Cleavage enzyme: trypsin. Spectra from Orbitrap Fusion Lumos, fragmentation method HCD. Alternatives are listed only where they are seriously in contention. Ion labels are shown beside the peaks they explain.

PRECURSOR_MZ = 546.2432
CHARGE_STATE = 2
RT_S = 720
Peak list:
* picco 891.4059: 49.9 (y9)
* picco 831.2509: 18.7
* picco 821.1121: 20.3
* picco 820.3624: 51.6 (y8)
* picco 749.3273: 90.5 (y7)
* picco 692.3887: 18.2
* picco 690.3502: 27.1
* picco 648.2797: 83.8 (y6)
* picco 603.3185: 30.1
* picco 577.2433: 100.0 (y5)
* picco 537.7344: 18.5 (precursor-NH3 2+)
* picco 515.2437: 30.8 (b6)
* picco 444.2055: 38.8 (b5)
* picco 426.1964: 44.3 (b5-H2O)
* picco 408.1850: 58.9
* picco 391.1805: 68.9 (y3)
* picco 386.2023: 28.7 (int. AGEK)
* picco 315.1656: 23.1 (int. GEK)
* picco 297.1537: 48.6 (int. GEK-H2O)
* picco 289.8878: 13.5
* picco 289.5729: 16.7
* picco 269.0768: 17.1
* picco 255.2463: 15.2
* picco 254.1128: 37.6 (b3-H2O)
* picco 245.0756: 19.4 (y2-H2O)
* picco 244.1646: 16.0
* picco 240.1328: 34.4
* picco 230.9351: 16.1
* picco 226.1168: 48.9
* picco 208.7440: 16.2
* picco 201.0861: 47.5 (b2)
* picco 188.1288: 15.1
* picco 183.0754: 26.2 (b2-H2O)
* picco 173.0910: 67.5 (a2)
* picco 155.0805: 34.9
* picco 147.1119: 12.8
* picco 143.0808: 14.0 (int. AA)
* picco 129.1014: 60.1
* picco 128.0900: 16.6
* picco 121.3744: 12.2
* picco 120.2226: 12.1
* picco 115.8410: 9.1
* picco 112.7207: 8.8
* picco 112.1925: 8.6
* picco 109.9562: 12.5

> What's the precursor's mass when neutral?
Mass (neutral) 1090.472 Da, computed as (m/z − 1.00728) × 2.

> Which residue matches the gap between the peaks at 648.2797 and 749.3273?
Gap 101.0476: threonine (T), residue mass 101.0477.

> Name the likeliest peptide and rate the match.
EAAATAGEKED
Probability: 99%
Also possible: n/a

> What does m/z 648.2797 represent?
The annotation at m/z 648.2797 is y6, which stands for the last 6 residues (AGEKED), charge 1+.

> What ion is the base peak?
The peak at m/z 577.2433 is y5: the last 5 residues (GEKED), charge 1+.

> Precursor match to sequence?
The expected m/z is 546.2462, making the error -5.5 ppm.

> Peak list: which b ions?
b2, b5 and b6.